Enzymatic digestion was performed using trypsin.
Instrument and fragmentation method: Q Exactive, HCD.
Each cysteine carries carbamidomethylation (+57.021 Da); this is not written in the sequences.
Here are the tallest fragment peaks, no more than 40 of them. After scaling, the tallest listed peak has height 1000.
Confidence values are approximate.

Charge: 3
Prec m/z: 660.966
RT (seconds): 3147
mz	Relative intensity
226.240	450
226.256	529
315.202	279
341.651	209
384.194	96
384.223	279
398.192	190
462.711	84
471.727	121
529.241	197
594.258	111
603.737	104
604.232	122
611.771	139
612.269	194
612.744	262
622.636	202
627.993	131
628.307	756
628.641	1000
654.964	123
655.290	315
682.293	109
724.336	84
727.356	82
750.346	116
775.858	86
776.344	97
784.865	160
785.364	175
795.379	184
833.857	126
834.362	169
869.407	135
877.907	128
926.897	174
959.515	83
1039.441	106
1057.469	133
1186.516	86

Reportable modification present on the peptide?
Yes. To be listed: phosphorylation on S13.

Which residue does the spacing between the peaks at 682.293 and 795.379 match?
The distance between the peaks is 113.086, which fits the residue mass of leucine or isoleucine (L/I), 113.084.

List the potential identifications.
#1 KWDHDLFDEANKS[+79.9663]PAK [0.99]

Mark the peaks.
315.202: y(3) | 341.651: b(5)++ | 384.223: y(4)-H3PO4 | 398.192: b(6)++ | 462.711: y(8)++ | 471.727: b(7)++ | 529.241: b(8)++ | 628.307: parent-H3PO4+++ | 628.641: parent-H3PO4+++ isotope | 654.964: parent-H2O+++ | 655.290: parent-NH3+++ | 682.293: b(5) | 724.336: y(6) | 727.356: y(13)-H3PO4++ | 750.346: b(12)++ | 776.344: y(13)++ | 784.865: b(13)-H3PO4++ | 785.364: b(13)-H3PO4++ isotope | 795.379: b(6) | 833.857: b(13)++ | 834.362: b(13)++ isotope | 877.907: y(15)-H3PO4++ | 926.897: y(15)++ | 1039.441: y(9) | 1057.469: b(8) | 1186.516: b(9)

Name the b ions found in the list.
b5, b6, b7, b8, b9, b12 and b13.

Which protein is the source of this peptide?
At3g19650 (At3g19650, Q9LJN1), residues 271 to 286; the same sequence is also encoded elsewhere (other genes: 1).

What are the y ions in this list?
y3, y6, y8, y9, y13 and y15.

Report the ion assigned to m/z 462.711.
Assignment for m/z 462.711: y(8)++, i.e. the last 8 residues (EANKSPAK), charge 2+.